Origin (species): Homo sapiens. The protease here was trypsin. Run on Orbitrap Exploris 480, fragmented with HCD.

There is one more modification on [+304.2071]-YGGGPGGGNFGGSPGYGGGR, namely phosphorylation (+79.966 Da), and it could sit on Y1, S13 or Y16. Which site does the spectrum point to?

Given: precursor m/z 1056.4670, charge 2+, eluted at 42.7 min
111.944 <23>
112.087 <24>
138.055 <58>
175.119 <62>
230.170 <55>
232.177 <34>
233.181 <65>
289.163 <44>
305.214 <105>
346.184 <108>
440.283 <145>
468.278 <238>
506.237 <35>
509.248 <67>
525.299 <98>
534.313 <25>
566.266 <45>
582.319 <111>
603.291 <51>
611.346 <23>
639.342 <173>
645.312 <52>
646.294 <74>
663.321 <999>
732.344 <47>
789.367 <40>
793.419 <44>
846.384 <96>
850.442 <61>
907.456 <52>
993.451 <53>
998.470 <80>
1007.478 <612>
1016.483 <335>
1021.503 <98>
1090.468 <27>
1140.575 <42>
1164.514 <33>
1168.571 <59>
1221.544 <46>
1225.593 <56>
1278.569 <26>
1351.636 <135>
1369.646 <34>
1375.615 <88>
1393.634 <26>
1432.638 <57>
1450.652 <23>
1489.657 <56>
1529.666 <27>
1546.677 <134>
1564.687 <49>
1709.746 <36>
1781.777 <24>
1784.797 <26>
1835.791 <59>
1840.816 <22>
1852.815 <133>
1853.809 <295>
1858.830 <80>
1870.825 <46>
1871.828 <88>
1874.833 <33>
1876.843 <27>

The site turns out to be S13: [+304.2071]-YGGGPGGGNFGGS[+79.9663]PGYGGGR. Looking at y5 at 509.248, y7 at 663.321 and b14 at 1546.677, the match is with S13, not with Y16. S13 accounts for b1 at 468.278, b3 at 582.319 and b4 at 639.342, which Y1 cannot do.

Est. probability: 0.99
Fragment matches: 112.087 [Imm-R-NH3], 175.119 [y1], 289.163 [y3], 305.214 [tag ion], 346.184 [y4], 440.283 [a1], 468.278 [b1], 509.248 [y5], 525.299 [b2], 566.266 [y6], 582.319 [b3], 611.346 [a4], 639.342 [b4], 646.294 [y7-NH3], 663.321 [y7], 732.344 [y8-H3PO4], 789.367 [y9-H3PO4], 793.419 [b6], 846.384 [y10-H3PO4], 850.442 [b7], 907.456 [b8], 993.451 [y11-H3PO4], 1007.478 [prec-H3PO4++], 1021.503 [b9], 1140.575 [a10], 1164.514 [y13-H3PO4], 1168.571 [b10], 1221.544 [y14-H3PO4], 1225.593 [b11], 1278.569 [y15-H3PO4], 1351.636 [b13-H3PO4], 1375.615 [y16-H3PO4], 1432.638 [y17-H3PO4], 1489.657 [y18-H3PO4], 1546.677 [b14]